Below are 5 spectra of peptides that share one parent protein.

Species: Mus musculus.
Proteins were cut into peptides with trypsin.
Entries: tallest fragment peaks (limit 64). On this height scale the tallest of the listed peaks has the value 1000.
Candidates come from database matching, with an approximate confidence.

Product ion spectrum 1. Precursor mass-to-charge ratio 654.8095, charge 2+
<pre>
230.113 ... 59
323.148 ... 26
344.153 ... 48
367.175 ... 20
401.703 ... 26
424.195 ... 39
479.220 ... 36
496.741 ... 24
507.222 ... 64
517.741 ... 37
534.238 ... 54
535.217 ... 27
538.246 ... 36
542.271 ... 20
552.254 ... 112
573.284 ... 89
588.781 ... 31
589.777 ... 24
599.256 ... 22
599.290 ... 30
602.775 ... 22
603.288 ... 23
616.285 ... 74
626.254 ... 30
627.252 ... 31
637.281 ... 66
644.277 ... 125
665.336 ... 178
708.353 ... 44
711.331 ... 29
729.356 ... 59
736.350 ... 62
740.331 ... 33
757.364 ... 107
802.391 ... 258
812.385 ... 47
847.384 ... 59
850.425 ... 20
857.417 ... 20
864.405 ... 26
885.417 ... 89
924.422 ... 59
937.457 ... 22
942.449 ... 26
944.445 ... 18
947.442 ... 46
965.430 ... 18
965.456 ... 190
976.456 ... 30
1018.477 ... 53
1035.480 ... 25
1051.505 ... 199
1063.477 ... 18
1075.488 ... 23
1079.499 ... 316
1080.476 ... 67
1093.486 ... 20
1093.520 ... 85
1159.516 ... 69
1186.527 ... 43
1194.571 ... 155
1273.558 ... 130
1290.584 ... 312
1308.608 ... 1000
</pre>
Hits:
* NTQYHLQGHPN [0.99]
Fragment annotation: 230.113 y2, 367.175 y3, 424.195 y4, 552.254 y5, 665.336 y6, 802.391 y7, 401.703 y7^2, 965.456 y8, 1093.520 y9, 1194.571 y10, 344.153 b3, 507.222 b4, 644.277 b5, 757.364 b6, 885.417 b7, 942.449 b8, 1079.499 b9, 588.781 b10^2, 535.217 y5-NH3, 627.252 b5-NH3, 740.331 b6-NH3, 924.422 b8-H2O, 1159.516 b10-NH3, 616.285 a5, 1051.505 a9, 1308.608 p, 323.148 QGH internal, 542.271 QYHL internal

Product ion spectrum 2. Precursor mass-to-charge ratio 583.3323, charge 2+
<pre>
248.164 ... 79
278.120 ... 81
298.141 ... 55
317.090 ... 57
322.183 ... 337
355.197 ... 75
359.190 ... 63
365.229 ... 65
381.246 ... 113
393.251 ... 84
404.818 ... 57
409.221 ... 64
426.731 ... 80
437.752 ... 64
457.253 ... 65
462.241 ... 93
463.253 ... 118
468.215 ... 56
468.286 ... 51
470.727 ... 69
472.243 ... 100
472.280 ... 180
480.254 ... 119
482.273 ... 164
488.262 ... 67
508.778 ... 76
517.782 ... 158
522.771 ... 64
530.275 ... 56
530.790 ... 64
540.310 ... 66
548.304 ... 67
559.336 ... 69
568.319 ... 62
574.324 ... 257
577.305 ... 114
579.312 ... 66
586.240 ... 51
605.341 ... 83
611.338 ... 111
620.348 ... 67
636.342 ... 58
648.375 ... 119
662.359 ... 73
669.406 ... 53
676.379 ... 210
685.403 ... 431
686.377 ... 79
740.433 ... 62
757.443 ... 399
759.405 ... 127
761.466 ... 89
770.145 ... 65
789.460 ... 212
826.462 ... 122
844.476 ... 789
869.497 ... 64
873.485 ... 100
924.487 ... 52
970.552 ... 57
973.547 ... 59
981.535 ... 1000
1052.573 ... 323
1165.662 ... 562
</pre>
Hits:
* LAHSAPVLTEK [0.99]
Fragment annotation: 757.443 y7, 844.476 y8, 981.535 y9, 1052.573 y10, 322.183 b3, 409.221 b4, 480.254 b5, 577.305 b6, 676.379 b7, 789.460 b8, 359.190 y3-H2O, 472.280 y4-H2O, 826.462 y8-H2O, 482.273 y9-H2O^2, 517.782 y10-H2O^2, 462.241 b5-H2O, 761.466 a8, 574.324 p-H2O^2, 1165.662 p, 355.197 SAPV internal, 381.246 APVL internal

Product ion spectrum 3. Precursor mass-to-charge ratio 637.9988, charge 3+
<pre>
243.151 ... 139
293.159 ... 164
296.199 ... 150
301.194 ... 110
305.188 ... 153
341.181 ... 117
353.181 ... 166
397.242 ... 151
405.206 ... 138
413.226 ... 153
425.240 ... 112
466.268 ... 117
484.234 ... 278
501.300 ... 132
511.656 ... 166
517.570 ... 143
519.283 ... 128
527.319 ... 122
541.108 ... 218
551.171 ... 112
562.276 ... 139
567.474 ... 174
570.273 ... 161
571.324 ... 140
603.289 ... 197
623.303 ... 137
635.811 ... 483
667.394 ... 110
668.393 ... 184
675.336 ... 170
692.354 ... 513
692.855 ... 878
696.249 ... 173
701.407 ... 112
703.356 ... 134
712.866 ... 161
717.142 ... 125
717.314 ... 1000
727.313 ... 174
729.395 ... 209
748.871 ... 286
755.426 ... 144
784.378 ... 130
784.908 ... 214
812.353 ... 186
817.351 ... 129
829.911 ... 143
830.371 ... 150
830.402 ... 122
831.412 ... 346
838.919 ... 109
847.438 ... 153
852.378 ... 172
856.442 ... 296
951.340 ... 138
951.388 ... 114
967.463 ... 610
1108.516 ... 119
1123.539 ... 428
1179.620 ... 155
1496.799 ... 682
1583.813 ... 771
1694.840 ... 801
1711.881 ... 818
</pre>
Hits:
* SIQSLLFGVHLDSNEPR [0.99]
Fragment annotation: 717.314 y6, 830.402 y7, 967.463 y8, 484.234 y8^2, 1123.539 y10, 562.276 y10^2, 635.811 y11^2, 692.354 y12^2, 1496.799 y13, 1583.813 y14, 1711.881 y15, 856.442 y15^2, 1694.840 y15-NH3, 847.438 y15-H2O^2

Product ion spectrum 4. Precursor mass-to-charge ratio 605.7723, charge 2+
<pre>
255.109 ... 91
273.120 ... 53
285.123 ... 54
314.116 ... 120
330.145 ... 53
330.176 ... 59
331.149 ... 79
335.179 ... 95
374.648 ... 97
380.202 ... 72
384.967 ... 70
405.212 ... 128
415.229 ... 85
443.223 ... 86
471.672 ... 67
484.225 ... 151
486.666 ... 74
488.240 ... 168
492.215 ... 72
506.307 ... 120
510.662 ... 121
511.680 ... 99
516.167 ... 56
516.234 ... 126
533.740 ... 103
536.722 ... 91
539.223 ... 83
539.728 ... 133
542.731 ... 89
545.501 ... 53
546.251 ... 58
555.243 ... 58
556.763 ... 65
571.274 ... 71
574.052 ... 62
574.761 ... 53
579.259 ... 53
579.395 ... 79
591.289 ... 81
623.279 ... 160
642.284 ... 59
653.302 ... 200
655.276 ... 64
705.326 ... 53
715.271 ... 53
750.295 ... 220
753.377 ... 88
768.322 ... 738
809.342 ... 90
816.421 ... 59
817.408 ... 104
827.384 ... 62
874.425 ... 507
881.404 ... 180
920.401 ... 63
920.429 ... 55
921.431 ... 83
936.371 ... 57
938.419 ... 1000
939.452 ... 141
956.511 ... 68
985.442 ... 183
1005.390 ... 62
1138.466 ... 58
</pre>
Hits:
* [+57.0215]-SQGIDTM[+15.9949]ETR [0.85]
Fragment annotation: 405.212 y3, 653.302 y5, 768.322 y6, 881.404 y7, 938.419 y8, 533.740 y9^2, 273.120 b2, 330.145 b3, 443.223 b4, 750.295 y6-H2O, 817.408 y7-CH4SO, 874.425 y8-CH4SO, 920.401 y8-H2O, 255.109 b2-H2O, 642.284 b6-NH3, 415.229 a4

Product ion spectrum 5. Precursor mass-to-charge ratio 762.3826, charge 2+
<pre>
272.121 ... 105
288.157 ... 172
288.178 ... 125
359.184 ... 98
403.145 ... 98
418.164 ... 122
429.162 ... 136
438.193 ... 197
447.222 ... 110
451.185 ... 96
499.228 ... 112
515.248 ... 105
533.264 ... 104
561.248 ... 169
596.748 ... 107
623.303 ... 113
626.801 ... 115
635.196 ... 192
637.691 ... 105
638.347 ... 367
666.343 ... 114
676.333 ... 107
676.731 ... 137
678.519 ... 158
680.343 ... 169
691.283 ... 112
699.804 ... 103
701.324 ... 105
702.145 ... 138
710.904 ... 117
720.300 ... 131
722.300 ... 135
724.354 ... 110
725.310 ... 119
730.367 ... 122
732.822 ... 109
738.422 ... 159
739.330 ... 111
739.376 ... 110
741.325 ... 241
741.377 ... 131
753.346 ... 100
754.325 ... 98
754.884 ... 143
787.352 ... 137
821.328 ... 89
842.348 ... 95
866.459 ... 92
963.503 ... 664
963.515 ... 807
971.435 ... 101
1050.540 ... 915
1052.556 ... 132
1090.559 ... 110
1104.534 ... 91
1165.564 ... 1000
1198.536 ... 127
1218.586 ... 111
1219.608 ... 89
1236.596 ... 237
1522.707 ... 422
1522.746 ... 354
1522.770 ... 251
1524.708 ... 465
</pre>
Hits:
* SSLADSPEVSQIYK [0.99]
Fragment annotation: 638.347 y5, 866.459 y7, 963.515 y8, 1050.540 y9, 1165.564 y10, 1236.596 y11, 288.157 b3, 359.184 b4, 561.248 b6, 787.352 b8, 1218.586 y11-H2O, 666.343 y12-H2O^2, 429.162 DSPE internal

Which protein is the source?
Cilia- and flagella-associated protein 251 (Cfap251, E9Q743).

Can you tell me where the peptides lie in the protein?
SSLADSPEVSQIYK (316-329), NTQYHLQGHPN (439-449), LAHSAPVLTEK (579-589), SIQSLLFGVHLDSNEPR (893-909), SQGIDTMETR (1117-1126).

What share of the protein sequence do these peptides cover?
In residues: 63 of 1299, or 5%.